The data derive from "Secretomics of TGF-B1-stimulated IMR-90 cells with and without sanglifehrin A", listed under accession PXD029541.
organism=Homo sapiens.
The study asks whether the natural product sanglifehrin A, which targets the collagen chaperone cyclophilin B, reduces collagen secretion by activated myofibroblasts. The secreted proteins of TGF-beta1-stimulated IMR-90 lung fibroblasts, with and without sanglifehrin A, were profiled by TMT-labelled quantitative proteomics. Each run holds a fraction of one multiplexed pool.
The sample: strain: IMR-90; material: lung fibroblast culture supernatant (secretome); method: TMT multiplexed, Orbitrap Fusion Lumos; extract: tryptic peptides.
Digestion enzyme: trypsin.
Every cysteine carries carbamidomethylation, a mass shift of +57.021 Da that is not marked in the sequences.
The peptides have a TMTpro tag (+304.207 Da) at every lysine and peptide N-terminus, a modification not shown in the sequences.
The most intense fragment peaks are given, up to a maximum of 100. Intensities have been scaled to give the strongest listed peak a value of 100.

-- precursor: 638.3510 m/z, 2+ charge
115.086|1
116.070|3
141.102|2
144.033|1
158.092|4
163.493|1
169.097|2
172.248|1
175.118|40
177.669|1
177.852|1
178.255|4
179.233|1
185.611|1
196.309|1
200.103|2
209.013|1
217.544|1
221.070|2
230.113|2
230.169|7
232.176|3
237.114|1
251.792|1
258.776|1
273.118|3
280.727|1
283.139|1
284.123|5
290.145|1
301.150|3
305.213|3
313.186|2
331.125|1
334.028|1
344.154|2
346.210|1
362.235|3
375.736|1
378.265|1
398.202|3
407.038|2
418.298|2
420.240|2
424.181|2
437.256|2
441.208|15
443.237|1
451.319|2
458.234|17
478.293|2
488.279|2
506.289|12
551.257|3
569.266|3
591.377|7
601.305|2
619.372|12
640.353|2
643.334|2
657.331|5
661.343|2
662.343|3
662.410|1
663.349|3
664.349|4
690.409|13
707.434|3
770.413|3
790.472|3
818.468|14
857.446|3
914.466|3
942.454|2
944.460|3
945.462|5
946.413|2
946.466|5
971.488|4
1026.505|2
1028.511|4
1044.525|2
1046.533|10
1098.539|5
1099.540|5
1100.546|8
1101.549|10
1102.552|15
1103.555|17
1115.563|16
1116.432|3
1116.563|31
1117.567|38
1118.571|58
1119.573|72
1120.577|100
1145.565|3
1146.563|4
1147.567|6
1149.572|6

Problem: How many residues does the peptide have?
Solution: 10 residues.

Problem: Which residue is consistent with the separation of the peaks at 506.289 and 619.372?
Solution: Gap: 113.083 | Match: leucine or isoleucine (L/I) | Residue mass: 113.084

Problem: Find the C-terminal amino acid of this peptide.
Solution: Arginine (R)

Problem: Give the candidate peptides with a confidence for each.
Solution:
* GGSLAQPADR	0.99

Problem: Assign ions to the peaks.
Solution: y1 175.118, y2 290.145, y4 458.234, y6 657.331, y7 770.413, y8 857.446, y9 914.466, b1 362.235, b3 506.289, b4 619.372, b5 690.409, b6 818.468, y1-NH3 158.092, y2-NH3 273.118, y3-NH3 344.154, y4-NH3 441.208, y5-NH3 569.266, b3-H2O 488.279, a3 478.293, a4 591.377, a5 662.410, a6 790.472, int. PAD 284.123, int. LAQ 313.186, cleaved tag 305.213

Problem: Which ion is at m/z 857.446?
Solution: Peak m/z 857.446 -> y8: the last 8 residues (SLAQPADR), charge 1+.

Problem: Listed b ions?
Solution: b1, b3, b4, b5 and b6.